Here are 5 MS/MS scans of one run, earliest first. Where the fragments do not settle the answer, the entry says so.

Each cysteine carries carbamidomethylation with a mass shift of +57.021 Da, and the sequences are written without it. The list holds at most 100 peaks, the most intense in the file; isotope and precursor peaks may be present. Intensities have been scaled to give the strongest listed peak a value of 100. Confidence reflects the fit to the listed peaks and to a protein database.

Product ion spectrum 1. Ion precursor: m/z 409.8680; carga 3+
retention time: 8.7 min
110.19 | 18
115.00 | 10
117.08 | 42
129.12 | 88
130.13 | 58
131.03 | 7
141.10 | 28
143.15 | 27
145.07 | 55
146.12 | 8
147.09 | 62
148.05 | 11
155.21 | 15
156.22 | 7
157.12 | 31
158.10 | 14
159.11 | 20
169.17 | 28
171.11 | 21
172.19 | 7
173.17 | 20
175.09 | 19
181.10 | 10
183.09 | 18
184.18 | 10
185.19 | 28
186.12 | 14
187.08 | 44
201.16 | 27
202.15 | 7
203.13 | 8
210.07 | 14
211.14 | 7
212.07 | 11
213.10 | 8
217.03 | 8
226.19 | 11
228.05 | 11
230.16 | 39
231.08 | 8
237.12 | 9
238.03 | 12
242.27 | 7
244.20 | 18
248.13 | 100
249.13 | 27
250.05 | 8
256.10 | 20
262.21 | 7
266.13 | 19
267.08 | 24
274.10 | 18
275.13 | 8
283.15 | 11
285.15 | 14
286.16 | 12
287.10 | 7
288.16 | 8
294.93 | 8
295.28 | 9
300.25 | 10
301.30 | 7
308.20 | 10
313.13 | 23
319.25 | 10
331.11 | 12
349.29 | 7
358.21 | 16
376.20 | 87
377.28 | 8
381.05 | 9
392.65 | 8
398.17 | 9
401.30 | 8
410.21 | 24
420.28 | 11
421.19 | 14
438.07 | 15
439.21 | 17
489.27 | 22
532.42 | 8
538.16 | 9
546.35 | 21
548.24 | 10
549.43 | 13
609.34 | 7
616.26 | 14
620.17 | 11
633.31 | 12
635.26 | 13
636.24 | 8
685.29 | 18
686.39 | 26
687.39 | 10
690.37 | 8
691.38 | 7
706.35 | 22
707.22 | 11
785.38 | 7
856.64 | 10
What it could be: no confident match

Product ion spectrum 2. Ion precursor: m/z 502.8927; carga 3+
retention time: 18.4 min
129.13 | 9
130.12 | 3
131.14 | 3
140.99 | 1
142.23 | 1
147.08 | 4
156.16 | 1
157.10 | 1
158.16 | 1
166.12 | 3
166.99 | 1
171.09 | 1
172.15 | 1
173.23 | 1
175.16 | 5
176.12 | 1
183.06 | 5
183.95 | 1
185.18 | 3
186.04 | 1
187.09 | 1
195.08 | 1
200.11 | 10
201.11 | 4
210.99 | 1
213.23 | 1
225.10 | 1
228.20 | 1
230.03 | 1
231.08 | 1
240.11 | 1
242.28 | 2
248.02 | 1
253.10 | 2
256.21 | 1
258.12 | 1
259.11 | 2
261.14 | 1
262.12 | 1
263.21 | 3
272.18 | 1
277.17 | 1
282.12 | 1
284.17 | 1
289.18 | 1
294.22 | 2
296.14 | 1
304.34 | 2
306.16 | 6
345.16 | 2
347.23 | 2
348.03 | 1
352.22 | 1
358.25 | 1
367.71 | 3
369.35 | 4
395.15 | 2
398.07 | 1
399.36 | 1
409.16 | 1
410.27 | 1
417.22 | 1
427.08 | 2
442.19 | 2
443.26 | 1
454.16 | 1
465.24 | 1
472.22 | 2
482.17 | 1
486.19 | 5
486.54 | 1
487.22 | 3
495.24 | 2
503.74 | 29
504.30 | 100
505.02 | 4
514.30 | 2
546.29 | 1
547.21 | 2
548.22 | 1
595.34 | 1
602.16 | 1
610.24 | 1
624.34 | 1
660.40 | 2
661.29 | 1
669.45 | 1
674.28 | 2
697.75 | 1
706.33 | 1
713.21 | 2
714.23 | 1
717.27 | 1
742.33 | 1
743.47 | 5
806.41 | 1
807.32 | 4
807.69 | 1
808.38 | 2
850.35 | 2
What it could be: not identified

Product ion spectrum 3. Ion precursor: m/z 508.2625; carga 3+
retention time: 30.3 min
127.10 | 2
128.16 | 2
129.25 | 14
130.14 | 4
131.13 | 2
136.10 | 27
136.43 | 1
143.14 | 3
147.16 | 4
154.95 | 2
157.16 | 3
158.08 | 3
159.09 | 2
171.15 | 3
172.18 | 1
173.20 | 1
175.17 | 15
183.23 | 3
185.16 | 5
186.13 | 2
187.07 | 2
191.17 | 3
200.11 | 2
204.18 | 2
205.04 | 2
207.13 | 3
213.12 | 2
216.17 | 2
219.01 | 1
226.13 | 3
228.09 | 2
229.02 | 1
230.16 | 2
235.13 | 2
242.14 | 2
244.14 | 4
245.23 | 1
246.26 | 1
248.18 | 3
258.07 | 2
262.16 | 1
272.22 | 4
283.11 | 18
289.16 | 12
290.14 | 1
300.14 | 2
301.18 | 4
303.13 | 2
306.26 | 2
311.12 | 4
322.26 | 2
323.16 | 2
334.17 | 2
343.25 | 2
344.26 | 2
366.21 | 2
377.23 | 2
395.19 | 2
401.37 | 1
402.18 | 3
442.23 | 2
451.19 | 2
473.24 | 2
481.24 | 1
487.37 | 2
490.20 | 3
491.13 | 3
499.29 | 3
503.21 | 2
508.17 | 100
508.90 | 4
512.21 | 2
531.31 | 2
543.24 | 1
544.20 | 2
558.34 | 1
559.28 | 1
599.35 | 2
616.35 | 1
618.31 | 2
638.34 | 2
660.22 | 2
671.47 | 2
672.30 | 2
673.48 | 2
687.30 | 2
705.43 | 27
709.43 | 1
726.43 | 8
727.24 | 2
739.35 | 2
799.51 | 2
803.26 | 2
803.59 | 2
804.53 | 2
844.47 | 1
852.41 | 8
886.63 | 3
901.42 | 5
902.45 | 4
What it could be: none found

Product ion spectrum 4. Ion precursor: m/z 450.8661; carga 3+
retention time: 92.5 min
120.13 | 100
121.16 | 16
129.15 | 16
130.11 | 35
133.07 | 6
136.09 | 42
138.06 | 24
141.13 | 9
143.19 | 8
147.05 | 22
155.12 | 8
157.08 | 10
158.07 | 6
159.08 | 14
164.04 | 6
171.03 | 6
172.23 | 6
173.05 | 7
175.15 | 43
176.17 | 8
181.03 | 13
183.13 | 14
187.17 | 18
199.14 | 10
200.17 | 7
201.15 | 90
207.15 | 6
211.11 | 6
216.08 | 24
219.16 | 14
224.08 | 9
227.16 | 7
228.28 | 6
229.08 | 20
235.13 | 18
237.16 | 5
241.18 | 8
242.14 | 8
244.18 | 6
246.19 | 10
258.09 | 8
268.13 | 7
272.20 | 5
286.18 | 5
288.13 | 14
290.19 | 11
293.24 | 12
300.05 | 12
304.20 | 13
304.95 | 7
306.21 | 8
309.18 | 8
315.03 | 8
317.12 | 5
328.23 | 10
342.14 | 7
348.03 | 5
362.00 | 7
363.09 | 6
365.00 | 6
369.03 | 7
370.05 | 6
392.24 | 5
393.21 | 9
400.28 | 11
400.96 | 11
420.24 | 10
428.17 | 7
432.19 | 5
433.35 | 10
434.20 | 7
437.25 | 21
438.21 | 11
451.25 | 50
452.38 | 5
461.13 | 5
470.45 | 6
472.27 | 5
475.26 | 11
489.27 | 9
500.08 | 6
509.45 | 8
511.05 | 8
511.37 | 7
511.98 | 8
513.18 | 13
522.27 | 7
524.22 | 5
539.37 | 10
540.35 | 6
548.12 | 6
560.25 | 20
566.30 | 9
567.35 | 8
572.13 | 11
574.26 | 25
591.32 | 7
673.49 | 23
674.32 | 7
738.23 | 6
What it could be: unknown

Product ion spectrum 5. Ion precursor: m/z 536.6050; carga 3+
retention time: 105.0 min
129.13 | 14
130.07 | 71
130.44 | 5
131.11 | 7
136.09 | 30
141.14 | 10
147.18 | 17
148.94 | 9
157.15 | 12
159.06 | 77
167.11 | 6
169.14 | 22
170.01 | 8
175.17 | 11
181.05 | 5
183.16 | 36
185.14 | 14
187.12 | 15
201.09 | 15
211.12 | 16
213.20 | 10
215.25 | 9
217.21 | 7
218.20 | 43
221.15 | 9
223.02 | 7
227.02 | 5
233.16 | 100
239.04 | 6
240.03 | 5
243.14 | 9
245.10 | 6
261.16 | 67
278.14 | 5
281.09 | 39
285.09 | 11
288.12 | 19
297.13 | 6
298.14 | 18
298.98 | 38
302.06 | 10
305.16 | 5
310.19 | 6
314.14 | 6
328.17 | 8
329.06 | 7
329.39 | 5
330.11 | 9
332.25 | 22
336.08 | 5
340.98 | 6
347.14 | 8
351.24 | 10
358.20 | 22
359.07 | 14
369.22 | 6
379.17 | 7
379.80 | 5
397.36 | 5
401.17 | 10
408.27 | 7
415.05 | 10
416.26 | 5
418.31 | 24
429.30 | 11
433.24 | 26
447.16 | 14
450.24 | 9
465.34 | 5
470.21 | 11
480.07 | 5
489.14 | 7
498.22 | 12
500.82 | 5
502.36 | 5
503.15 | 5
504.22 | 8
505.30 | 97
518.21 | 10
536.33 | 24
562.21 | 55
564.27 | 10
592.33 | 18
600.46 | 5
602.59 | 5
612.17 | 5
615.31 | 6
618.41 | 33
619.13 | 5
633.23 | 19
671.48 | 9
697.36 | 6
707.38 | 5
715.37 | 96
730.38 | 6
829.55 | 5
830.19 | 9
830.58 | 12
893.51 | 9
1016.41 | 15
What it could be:
1. FLAPYWDPISAEAK - 99%
Modifications: none
Calculated mass: 1606.8031 Da
Cleavages seen: 12 of 13
Protein match: Protein kinase domain-containing protein (AB1Y20_011543, A0AB34IJG1)
Identified fragments: a2 = 233.16; y5 = 505.30; y7 = 715.37; immonium W = 159.06; b2 = 261.16; y2 = 218.20; y6 = 618.41; immonium Y = 136.09; y4 = 418.31; y7^2 = 358.20; b3 = 332.25; b5 = 592.33; y1 = 147.18; y9 = 1016.41; y1-18 = 129.13; y8 = 830.58; b4 = 429.30; b7 = 893.51; y3 = 347.14; y6-18 = 600.46

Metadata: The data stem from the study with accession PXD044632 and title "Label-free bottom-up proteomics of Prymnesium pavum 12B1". The origin of the sample is Prymnesium parvum. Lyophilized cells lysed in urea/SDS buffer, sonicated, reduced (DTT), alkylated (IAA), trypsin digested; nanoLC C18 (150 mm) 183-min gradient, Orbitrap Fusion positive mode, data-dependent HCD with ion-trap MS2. Sample conditions: strain: 12B1; material: lyophilized cell pellet; extract: tryptic peptides (urea/SDS lysate). Digest: trypsin. Fragmentation: HCD; instrument: Orbitrap Fusion. Low-resolution MS/MS; allow 0.5 m/z on fragment masses.